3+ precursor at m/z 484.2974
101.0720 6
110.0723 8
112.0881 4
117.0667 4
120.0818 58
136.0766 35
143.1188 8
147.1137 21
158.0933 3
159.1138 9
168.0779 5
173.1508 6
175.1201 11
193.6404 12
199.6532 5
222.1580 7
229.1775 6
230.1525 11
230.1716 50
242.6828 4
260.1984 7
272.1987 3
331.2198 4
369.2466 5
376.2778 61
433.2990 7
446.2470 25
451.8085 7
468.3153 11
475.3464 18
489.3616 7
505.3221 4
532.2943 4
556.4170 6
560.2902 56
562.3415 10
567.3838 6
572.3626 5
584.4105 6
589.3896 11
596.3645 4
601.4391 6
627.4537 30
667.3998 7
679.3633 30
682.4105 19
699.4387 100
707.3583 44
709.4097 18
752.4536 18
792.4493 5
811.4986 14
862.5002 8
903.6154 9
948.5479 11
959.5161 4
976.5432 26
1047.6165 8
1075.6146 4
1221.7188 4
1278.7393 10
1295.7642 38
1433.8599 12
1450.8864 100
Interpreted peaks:
  376.2778 y1+
  475.3464 y2+
  589.3896 y3+
  752.4536 y4+
  193.6404 b1++
  584.4105 b3+
  699.4387 b4+
  862.5002 b5+
  976.5432 b6+
  1075.6146 b7+
  572.3626 y3-NH3+
  948.5479 y6-H2O+
  1047.6165 y7-H2O+
  468.3153 b2-NH3+
  567.3838 b3-NH3+
  682.4105 b4-NH3+
  959.5161 b6-NH3+
  556.4170 a3+
  1450.8864 precursor+
  112.0881 R-NH3 immonium
  136.0766 Y immonium
  230.1716 tag ion
ID: (+229.16)-RVVDYNVK(+229.16)
Confidence: 99%
PTMs: a TMT 6/10/11-plex tag on the N-terminus and a TMT 6/10/11-plex tag on K8
Molecular formula: C60[13C]8H113N15[15N]2O17
Precursor error: -0.4 ppm
Matched intensity: 49%
Cleavages seen: 6 of 7
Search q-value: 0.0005
Protein: Electron transfer flavoprotein subunit beta (fixA, Q0KDG0)
Residues: 9-16
Species: Cupriavidus necator
Measured neutral mass: 1449.870 Da
Order not shown by the fragments: none

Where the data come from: The analysed material came from Cupriavidus necator H16. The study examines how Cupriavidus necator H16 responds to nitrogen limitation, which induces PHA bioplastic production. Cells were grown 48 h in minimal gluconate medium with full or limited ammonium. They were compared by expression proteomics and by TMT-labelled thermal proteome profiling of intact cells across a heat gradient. The sample: strain: H16; material: cells. Digestion was done with trypsin. Measurements were performed with Q Exactive as the instrument. Fragments with a clear isotope pattern were recalculated as singly charged ions.